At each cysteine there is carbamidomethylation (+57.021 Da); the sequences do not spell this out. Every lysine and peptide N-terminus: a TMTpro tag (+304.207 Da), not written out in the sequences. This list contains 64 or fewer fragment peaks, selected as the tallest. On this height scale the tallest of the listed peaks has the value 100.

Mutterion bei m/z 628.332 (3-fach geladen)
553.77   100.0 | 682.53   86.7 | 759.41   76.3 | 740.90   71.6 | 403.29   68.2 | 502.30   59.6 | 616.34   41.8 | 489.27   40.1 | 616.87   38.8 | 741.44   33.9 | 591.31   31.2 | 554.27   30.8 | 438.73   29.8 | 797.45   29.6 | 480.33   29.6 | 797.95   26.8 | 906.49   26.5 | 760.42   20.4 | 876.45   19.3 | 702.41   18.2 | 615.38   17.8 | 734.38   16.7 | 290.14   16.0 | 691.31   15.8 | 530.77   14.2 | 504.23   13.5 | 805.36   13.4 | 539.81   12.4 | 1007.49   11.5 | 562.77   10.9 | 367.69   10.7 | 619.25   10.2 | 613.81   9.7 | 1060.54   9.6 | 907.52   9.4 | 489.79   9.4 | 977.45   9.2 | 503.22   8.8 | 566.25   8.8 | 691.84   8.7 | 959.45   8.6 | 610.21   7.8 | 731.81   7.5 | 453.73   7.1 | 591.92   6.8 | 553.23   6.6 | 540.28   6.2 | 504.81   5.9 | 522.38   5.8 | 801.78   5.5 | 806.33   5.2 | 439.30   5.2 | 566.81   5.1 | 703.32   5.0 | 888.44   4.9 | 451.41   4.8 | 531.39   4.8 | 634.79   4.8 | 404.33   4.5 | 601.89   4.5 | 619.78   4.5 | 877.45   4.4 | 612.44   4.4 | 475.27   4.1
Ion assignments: 553.77 b8-H2O++, 682.53 b11-H2O++, 759.41 y7, 740.90 b12++, 403.29 y3, 502.30 y4, 489.27 b7++, 591.31 a3 or b9++, 438.73 b6++, 797.45 b13++, 480.33 b7-H2O++, 906.49 y8, 760.42 y7 13C, 876.45 b6, 702.41 y6, 615.38 y5, 734.38 b4, 290.14 y2, 691.31 b11++, 530.77 y10-H2O++, 504.23 y9++, 805.36 b5, 539.81 y10++, 1007.49 y9, 562.77 b8++, 367.69 b4++, 619.25 b3, 1060.54 y10-H2O, 907.52 y8 13C, 977.45 b7, 503.22 y4 13C, 959.45 b7-H2O, 453.73 y8++, 806.33 b5 13C, 703.32 y6 13C, 634.79 b10++, 404.33 y3 13C, 877.45 b6 13C
Rank 1: EANDAATFGSLVIDR (confidence 99%)
Modified residues: only the fixed ones
Explained intensity: 76%
Cleavages seen: 11 of 14
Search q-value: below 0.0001
Source protein: Putative two-component system response regulator (KY5_5036c, A0A291QEZ7)
Organism: Streptomyces formicae
Residues the ladder does not order: E1-N3, D14-R15

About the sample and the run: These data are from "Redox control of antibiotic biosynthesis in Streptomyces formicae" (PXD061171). The specimen is from Streptomyces formicae. Conditions of this sample: material: whole-cell biomass; medium: SFM agar; time: 5 days growth. Protease: trypsin. Which instrument and fragmentation? Orbitrap Eclipse and CID. Expect fragment mass errors of up to 0.5 m/z.